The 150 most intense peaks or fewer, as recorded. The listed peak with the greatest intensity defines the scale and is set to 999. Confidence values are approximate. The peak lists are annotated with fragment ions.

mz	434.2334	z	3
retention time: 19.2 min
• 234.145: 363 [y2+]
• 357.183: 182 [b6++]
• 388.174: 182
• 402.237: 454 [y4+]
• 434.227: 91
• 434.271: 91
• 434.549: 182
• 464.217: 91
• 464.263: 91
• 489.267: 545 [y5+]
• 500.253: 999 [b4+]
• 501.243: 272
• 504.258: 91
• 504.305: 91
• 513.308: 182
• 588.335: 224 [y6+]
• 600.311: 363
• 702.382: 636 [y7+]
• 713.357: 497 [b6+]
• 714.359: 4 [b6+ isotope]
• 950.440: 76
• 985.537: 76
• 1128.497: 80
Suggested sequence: RDDIVNVSPASK (near certain)
Modified residues: none | Molecular formula: C54H93N17O20 | Theoretical neutral mass: 1299.6783 Da | Error: +0.1 ppm | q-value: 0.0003 | From protein: HECT-type E3 ubiquitin transferase (LOC101507659, A0A1S2XJW6) | Residues: 1069-1080 | Stretches of unproven order: R1-I4, P9-A10, S11-K12

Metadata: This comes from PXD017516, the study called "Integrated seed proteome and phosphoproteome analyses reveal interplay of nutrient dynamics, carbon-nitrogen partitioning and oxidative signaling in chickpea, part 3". organism=Cicer arietinum. For digestion, trypsin was used. These spectra were measured on TripleTOF 6600.